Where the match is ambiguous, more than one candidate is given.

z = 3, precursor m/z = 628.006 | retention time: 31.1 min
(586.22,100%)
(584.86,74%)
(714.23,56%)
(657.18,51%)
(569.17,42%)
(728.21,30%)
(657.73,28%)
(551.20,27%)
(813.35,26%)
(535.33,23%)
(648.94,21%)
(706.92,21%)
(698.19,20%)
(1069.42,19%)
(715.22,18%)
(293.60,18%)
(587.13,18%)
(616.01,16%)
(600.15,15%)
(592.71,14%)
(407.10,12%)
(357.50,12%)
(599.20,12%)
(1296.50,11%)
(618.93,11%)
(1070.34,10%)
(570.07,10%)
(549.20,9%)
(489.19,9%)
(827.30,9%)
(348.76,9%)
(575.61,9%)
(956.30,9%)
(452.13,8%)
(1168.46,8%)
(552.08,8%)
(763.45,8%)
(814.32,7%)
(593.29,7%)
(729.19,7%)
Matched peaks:
  569.17 y5
  706.92 y12^2
  763.45 y13^2
  827.30 y14^2
  599.20 b5
  593.29 b10^2
  657.18 b11^2
  551.20 y5-H2O
  452.13 b4-H2O
  552.08 y5-H2O isotope
  570.07 y5 isotope
ID: DIKLENLMLDKDGHIK, probability 0.50
Measured neutral mass: 1880.996 Da

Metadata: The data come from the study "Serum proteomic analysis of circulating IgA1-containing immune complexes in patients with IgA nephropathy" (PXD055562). organism=Homo sapiens. The study asks which serum proteins travel with IgA1 in circulating immune complexes in IgA nephropathy. Serum IgA1 from patients and healthy controls was purified and separated by size exclusion chromatography into three molecular forms: immune complexes, polymeric IgA1 and monomeric IgA1. Each form was proteolytically digested and its proteome profiled by LC-MS. Enzyme: trypsin. Acquisition was done on LTQ Orbitrap Velos. Low-resolution MS/MS; allow 0.5 m/z on fragment masses.